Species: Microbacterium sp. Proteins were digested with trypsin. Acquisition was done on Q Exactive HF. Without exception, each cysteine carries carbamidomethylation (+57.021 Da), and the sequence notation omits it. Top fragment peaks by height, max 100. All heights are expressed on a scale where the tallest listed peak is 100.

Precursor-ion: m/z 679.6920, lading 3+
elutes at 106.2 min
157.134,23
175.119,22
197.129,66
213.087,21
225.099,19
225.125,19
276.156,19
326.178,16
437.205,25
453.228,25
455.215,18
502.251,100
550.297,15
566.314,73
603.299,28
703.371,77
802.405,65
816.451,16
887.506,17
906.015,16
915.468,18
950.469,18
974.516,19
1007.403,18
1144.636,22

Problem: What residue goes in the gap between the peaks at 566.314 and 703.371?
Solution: It works out to 137.057, which fits histidine (H) (residue mass 137.059).

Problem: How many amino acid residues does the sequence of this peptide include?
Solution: 18 residues in total.

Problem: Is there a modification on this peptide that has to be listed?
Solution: Modified: yes (cyclisation to pyroglutamate on the N-terminus).

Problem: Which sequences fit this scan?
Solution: [-17.0265]-QIETLSHTGLSALHLMFR (0.99)

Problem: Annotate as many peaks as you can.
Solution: y_1 175.119, a_2 197.129, int SH 225.099, b_2 225.125, b_4-H2O 437.205, y_3 453.228, b_4 455.215, b_5-H2O 550.297, y_4 566.314, y_5 703.371, y_6 816.451, y_7 887.506, b_9 950.469, y_8 974.516, y_10 1144.636